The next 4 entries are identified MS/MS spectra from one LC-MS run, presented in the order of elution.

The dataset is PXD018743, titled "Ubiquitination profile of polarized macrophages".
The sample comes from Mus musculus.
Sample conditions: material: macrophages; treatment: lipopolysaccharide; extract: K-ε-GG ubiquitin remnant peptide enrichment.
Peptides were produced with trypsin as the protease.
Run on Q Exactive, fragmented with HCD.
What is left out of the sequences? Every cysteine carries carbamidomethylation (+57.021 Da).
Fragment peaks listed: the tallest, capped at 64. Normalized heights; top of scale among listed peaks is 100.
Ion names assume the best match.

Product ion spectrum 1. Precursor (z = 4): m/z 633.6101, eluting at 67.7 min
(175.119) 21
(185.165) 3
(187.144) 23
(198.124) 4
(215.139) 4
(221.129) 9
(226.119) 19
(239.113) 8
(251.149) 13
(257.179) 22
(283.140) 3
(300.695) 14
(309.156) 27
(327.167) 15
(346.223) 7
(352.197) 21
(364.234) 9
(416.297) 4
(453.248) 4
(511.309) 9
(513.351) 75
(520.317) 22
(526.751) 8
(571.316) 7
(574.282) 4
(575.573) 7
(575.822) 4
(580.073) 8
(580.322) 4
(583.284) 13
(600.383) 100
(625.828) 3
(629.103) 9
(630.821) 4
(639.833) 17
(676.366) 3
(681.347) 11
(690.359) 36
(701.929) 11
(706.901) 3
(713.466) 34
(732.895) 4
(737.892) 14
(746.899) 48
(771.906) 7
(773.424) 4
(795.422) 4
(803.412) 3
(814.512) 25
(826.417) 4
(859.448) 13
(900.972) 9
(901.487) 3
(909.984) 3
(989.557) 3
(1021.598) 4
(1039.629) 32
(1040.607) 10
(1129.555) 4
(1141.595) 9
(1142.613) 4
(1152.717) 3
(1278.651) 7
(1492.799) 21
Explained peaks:
y1: 175.119
y3: 416.297
y4: 513.351
y4(2+): 257.179
y5: 600.383
y5(2+): 300.695
y6: 713.466
y7: 814.512
y9: 1039.629
y9(2+): 520.317
y10: 1152.717
y12(2+): 701.929
y17(2+): 989.557
y20(4+): 580.073
b2: 215.139
b3: 352.197
b4: 453.248
b8: 826.417
b10: 1129.555
b12(2+): 690.359
b13: 1492.799
b13(2+): 746.899
b14(2+): 795.422
b15(2+): 859.448
b16(2+): 909.984
y9-H2O: 1021.598
y9-H2O(2+): 511.309
b12-H2O(2+): 681.347
b13-H2O(2+): 737.892
b16-H2O(2+): 900.972
a2: 187.144
precursor-H2O(4+): 629.103
PQ-CO internal: 198.124
PQ internal: 226.119
HT internal: 239.113
LH internal: 251.149
PQT-H2O internal: 309.156
PQT internal: 327.167
LHL internal: 364.234
y20(4+) 13C: 580.322
Sequence: TLHTTASNW(+3.99)LHLIPQTLSPLKR - 0.85; alternatively other - 0.15
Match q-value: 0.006
Protein's organism: Mus musculus
Order not shown by the fragments: T1-L2, A6-N8, W9-L10, H11-L12, L20-K21

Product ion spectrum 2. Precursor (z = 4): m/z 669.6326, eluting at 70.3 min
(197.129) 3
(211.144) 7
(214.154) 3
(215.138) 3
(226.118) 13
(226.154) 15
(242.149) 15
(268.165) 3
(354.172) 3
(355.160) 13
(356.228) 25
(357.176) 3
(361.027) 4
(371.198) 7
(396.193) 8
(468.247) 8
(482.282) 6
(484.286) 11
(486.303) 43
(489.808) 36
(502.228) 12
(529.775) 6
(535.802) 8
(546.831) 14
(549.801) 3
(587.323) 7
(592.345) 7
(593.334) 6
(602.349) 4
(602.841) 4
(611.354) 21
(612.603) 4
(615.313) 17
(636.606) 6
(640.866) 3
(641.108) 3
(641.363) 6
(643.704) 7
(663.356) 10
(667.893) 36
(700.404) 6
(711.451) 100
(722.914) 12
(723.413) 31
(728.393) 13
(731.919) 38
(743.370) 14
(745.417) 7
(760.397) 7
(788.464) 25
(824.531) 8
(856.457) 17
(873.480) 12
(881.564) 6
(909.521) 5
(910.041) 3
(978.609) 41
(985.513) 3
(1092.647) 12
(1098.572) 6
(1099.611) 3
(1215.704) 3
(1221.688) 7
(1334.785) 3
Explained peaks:
y4: 486.303
y6: 711.451
y6(2+): 356.228
y7: 824.531
y8: 881.564
y9: 978.609
y9(2+): 489.808
y10: 1092.647
y10(2+): 546.831
y11: 1221.688
y11(2+): 611.354
y12: 1334.785
y12(2+): 667.893
y13(2+): 731.919
y14(2+): 788.464
y15(2+): 909.521
b2: 211.144
b4: 468.247
b5: 615.313
b6: 728.393
b7: 856.457
b8(2+): 549.801
y11-H2O(2+): 602.349
y11-NH3(2+): 602.841
y13-H2O(2+): 722.914
y13-NH3(2+): 723.413
a5: 587.323
a6: 700.404
LT-H2O internal: 197.129
LQ-CO internal: 214.154
LT internal: 215.138
PQ internal: 226.118
PK internal: 226.154
LQ internal: 242.149
PGL internal: 268.165
PQE internal: 355.160
LEN internal: 357.176
LQK(+114.04) internal: 484.286
PQEF internal: 502.228
PQEFLQ internal: 743.370
Sequence: LPQEFLQK(+114.04)LQLENPGLPKPLTR with an M+2 precursor - 0.99
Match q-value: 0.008
Protein's organism: Mus musculus
Order not shown by the fragments: L1-P2, Q3-E4, P17-K18, P19-R22

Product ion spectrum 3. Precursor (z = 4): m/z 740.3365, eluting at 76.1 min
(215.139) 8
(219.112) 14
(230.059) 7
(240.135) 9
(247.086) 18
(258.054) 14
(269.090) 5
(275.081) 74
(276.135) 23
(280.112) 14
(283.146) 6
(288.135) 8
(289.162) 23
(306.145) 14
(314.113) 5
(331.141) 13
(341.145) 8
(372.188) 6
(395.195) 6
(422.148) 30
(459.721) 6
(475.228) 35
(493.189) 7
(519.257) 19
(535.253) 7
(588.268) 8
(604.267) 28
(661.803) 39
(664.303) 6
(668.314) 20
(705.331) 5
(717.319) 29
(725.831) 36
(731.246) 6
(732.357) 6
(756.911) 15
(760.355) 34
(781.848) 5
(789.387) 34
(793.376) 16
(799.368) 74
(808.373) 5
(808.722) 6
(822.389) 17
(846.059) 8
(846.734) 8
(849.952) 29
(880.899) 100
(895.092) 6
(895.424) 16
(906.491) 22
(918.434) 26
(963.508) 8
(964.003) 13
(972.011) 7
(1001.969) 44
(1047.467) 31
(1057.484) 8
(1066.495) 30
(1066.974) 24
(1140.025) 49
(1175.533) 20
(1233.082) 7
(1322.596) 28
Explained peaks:
y2: 289.162
y4: 475.228
y5: 604.267
y6: 732.357
y7: 789.387
y7(2+): 395.195
y8: 918.434
y8(2+): 459.721
y9: 1047.467
y10: 1175.533
y10(2+): 588.268
y11: 1322.596
y11(2+): 661.803
y12(2+): 725.831
y13(2+): 799.368
y14(2+): 880.899
y15(2+): 1001.969
y15(3+): 668.314
y16(2+): 1066.495
y17(2+): 1140.025
y17(3+): 760.355
y18(3+): 793.376
y19(2+): 1233.082
y19(3+): 822.389
y20(3+): 846.059
y21(3+): 895.092
b2: 275.081
b3: 422.148
b4: 493.189
y12-NH3(2+): 717.319
y16-H2O(2+): 1057.484
b2-NH3: 258.054
a2: 247.086
FA internal: 219.112
FQ internal: 276.135
FAS-H2O internal: 288.135
FAS internal: 306.145
EK(+114.04) internal: 372.188
FEK(+114.04) internal: 519.257
EK(+114.04)Y internal: 535.253
y21(3+) 13C: 895.424
Sequence: NCFASVFEK(+114.04)YFQFQEEGKEGENR with an M+1 precursor - 0.99
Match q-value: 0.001
Protein's organism: Mus musculus
Order not shown by the fragments: N1-C2, G20-E21, N22-R23

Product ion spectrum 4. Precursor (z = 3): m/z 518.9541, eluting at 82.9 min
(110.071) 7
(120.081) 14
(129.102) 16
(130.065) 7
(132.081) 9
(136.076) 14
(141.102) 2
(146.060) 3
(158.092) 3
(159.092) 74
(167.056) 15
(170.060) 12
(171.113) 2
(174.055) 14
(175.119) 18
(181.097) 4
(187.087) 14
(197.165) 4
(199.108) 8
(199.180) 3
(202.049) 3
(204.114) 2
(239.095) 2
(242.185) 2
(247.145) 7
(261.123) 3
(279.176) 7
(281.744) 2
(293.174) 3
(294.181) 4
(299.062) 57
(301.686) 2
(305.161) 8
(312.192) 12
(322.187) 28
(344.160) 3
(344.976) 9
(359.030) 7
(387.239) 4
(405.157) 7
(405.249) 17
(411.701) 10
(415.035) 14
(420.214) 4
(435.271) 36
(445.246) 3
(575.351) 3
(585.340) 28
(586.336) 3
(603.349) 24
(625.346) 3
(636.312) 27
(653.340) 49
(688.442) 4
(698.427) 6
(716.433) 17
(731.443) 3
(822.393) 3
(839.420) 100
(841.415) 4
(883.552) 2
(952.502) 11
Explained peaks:
y1: 175.119
y2: 322.187
y3: 435.271
y4: 653.340
y5: 839.420
y5(2+): 420.214
y6: 952.502
b2: 242.185
b3: 405.249
b5: 603.349
b6: 716.433
y1-NH3: 158.092
y2-NH3: 305.161
y4-NH3: 636.312
y5-NH3: 822.393
y5-NH3(2+): 411.701
b3-H2O: 387.239
b5-H2O: 585.340
b5-H2O(2+): 293.174
b6-H2O: 698.427
a5: 575.351
a6: 688.442
PT-CO internal: 171.113
PT-H2O internal: 181.097
PT internal: 199.108
YP internal: 261.123
PTI-H2O internal: 294.181
PTI internal: 312.192
WW(+31.99) internal: 405.157
F immonium: 120.081
Y immonium: 136.076
W immonium: 159.092
Sequence: KIYPTIWW(+31.99)LFR - 0.90
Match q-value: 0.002
Order not shown by the fragments: K1-I2, P4-T5